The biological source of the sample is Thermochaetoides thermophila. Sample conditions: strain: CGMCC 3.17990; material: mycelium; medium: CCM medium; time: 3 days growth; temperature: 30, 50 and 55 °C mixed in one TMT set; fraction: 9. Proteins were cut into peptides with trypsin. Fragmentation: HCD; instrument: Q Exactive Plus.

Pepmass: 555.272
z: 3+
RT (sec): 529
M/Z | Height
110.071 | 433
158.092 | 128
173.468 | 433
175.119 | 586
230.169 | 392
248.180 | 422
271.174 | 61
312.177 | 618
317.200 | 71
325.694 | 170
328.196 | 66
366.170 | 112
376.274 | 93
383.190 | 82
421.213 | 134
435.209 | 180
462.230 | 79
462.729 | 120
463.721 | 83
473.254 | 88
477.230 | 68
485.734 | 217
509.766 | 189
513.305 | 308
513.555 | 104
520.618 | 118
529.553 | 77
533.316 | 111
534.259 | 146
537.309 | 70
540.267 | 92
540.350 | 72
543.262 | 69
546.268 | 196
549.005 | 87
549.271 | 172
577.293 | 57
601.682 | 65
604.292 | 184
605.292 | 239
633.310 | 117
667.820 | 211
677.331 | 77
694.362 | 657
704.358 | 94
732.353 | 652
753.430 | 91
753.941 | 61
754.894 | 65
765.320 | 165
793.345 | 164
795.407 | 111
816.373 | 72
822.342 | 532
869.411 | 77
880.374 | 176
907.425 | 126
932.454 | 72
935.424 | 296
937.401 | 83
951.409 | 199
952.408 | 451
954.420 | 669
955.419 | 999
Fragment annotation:
110.071,imm. H
158.092,y1-NH3
175.119,y1
230.169,intact tag
312.177,y2
317.200,a1
383.190,PLGD internal
435.209,b5 2+
473.254,b2
485.734,b6 2+
534.259,b7 2+
549.271,p-H2O 3+
604.292,b3
667.820,b10-H2O 2+
677.331,y6-NH3
694.362,y6
704.358,a4
732.353,b4
795.407,y7
869.411,b5
Potential peptides:
1) (+229.16)-DQMQHTPLGDHR [90%]
Modified residues: a TMT 6/10/11-plex tag on the N-terminus
Share of listed intensity explained: 39%
Bond coverage: 8 of 11
Protein match: non-specific serine/threonine protein kinase (CTHT_0031400, G0S4L2)
Residues: 221-232
Protein's organism: Chaetomium thermophilum
Precursor neutral mass: 1662.794 Da